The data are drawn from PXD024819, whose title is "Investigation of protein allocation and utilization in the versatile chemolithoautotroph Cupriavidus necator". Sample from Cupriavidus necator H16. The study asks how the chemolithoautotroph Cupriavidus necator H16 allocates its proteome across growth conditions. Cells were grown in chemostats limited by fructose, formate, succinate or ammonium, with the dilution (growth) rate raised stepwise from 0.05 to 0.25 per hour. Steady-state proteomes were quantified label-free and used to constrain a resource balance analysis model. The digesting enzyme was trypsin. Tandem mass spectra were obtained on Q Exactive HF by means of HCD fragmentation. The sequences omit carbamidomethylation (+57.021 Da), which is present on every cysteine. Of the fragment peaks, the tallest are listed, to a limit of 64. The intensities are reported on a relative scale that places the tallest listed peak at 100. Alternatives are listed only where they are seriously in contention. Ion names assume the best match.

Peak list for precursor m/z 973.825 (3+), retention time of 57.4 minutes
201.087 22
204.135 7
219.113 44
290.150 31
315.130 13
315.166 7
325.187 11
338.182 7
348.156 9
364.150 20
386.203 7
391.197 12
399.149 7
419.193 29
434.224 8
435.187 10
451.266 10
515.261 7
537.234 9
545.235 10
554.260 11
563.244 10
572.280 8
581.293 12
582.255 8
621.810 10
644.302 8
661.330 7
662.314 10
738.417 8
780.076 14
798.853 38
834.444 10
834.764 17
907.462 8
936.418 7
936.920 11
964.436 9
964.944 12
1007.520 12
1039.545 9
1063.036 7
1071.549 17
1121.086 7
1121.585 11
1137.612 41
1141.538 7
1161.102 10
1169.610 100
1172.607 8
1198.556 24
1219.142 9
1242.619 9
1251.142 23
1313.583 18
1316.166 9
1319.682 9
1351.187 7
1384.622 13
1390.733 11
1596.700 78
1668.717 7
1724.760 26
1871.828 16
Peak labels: 204.135 is y2, 434.224 is y4, 581.293 is y5, 1390.733 is y12, 907.462 is y15^2, 1007.520 is y17^2, 1071.549 is y18^2, 1121.086 is y19^2, 1169.610 is y20^2, 1251.142 is y21^2, 1351.187 is y23^2, 219.113 is b2, 290.150 is b3, 419.193 is b4, 582.255 is b5, 315.166 is y3-18, 1039.545 is y18-64^2, 1063.036 is y18-17^2, 1137.612 is y20-64^2, 1219.142 is y21-64^2, 1242.619 is y21-17^2, 391.197 is a4, 554.260 is a5, 325.187 is internal PVQ, 348.156 is internal FAE, 364.150 is internal AEY, 435.187 is internal FTEG, 1121.585 is y19^2 M+1
Top hit: AFAEYPVQSLM(+15.99)YITNRPELVFTEGK
Posterior probability: 99%
Other possibilities: n/a
Mods: oxidation on M11; Formula: C134H203N31O40S; Explained intensity: 50%; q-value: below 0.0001; From protein: Acetylornithine aminotransferase (argD, Q0K7C1); Location: 2-26; Observed mass: 2918.453 Da